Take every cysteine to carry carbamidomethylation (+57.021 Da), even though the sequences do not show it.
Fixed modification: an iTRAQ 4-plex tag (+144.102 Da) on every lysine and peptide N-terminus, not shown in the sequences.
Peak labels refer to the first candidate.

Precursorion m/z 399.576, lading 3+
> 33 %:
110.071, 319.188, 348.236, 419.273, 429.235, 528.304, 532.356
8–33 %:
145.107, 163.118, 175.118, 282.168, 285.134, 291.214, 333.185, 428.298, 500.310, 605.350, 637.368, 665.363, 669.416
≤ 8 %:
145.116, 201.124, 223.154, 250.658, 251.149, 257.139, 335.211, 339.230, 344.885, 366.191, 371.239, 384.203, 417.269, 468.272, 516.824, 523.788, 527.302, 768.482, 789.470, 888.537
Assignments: 110.071 (immonium H), 223.154 (internal HL-CO), 251.149 (internal HL), 282.168 (b1), 291.214 (y1), 333.185 (b4²⁺), 335.211 (y5²⁺), 348.236 (y2), 384.203 (internal FVH), 419.273 (y3), 429.235 (b2), 500.310 (a3), 528.304 (b3), 532.356 (y4), 637.368 (a4), 665.363 (b4), 669.416 (y5), 768.482 (y6)
Best match: HFVHLAGK
Est. probability: 99%
Could also be: none
PTMs: only the fixed ones
Intensity explained: 70%
Protein: Glucocorticoid modulatory element-binding protein 1 (GMEB1, Q9Y692)
Residues: 132-139
Species: Homo sapiens

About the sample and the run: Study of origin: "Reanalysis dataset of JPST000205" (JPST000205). The sample was obtained from Homo sapiens. Experimental condition: strain: HCT116; material: cells; health: colorectal cancer; itraq mix: metastatic clone (116, 117) vs non-metastatic parent clone (114, 115). Peptides were produced with trypsin as the protease. Which instrument? LTQ Orbitrap Velos.